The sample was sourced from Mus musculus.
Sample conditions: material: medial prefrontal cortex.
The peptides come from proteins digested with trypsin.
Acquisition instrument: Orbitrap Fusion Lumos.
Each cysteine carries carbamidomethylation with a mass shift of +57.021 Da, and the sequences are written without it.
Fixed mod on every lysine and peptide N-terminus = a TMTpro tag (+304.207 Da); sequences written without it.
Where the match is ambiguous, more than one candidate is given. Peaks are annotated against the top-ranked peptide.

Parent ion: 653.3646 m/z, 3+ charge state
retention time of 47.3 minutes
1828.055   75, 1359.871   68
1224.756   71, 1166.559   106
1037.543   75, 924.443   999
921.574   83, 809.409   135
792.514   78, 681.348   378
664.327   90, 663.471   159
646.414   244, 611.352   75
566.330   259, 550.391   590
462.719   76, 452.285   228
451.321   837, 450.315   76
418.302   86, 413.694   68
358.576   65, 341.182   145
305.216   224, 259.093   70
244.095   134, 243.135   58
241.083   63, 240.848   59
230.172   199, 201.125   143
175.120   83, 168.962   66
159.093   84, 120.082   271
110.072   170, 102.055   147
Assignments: y1 (451.321); y2 (550.391); y3 (663.471); y4 (792.514); y5 (921.574); b1 (452.285); b2 (566.330); b3 (681.348); b4 (809.409); b5 (924.443); b6 (1037.543); b7 (1166.559); b3-NH3 (664.327); internal-EE-H2O (241.083); internal-IE (243.135); internal-DQ (244.095); internal-EE (259.093); E immonium (102.055); F immonium (120.082); intact tag (305.216)
What it could be: {"FNDQDIEEIVK": 0.99}
Modified residues: only the fixed ones; Chemical formula: C75[13C]14H142N16[15N]4O28; Calculated monoisotopic mass: 1957.0654 Da; Matched intensity: 73%; Bonds covered: 10 of 10; From protein: RNA polymerase-associated protein RTF1 homolog (Rtf1, A2AQ19); Protein positions: 492-502; Taxon: Mus musculus; Observed mass: 1957.072 Da; Order not shown by the fragments: none